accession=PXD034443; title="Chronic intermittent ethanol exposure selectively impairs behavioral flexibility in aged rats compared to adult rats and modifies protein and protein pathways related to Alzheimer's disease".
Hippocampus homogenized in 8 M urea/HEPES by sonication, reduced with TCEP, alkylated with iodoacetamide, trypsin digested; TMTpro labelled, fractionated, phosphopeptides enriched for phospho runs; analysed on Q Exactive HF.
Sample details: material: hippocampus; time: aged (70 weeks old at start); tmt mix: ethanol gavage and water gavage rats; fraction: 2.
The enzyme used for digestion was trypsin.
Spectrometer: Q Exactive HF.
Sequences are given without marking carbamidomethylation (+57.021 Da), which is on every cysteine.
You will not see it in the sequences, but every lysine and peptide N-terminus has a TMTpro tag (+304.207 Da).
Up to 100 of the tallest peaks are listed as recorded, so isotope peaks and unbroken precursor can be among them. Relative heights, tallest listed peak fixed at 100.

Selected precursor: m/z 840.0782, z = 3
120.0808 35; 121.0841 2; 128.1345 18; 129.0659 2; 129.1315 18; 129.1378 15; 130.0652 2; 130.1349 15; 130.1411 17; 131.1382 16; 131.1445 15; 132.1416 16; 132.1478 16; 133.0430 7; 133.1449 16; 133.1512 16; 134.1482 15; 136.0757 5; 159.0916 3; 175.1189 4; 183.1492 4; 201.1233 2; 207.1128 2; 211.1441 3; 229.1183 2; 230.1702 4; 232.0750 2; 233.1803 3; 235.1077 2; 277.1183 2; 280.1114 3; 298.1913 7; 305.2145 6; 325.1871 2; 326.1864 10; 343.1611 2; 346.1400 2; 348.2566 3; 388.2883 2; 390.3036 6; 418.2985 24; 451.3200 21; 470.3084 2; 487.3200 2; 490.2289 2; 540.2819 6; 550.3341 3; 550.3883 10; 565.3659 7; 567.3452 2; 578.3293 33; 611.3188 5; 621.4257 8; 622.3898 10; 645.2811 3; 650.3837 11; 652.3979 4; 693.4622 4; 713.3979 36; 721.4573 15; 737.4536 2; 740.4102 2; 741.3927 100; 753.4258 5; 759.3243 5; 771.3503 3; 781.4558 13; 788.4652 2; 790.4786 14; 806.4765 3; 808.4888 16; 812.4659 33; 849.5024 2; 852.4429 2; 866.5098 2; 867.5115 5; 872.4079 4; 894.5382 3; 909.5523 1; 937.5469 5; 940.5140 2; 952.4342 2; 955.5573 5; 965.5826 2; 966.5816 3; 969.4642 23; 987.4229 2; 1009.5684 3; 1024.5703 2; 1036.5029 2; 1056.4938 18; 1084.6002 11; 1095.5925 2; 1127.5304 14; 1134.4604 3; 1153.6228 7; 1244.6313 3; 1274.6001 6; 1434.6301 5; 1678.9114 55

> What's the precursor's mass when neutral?
2517.213 Da, which is the difference m/z − 1.00728 multiplied by 3.

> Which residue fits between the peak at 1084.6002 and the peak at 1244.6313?
Delta = 160.0311; match: cysteine (C) with carbamidomethylation (residue mass 160.0306).

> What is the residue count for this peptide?
Residues: 18.

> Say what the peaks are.
* 175.1189 = y1
* 645.2811 = y4
* 759.3243 = y5
* 872.4079 = y6
* 969.4642 = y7
* 1056.4938 = y8
* 1127.5304 = y9
* 1274.6001 = y10
* 1434.6301 = y11
* 418.2985 = b1
* 565.3659 = b2
* 622.3898 = b3
* 721.4573 = b4
* 808.4888 = b5
* 955.5573 = b6
* 1084.6002 = b7
* 1244.6313 = b8
* 952.4342 = y7-NH3
* 790.4786 = b5-H2O
* 937.5469 = b6-H2O
* 390.3036 = a1
* 693.4622 = a4
* 325.1871 = internal-PLN
* 120.0808 = F immonium
* 133.0430 = C(cam) immonium
* 136.0757 = Y immonium
* 305.2145 = cleaved tag
* 128.1345 = reporter
* 129.1315 = reporter
* 129.1378 = reporter
* 130.1349 = reporter
* 130.1411 = reporter
* 131.1382 = reporter
* 131.1445 = reporter
* 132.1416 = reporter
* 132.1478 = reporter
* 133.1449 = reporter
* 133.1512 = reporter
* 134.1482 = reporter
* 121.0841 = F immonium iso1

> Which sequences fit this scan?
  LFGVSFECFASPLNCYFR (99%)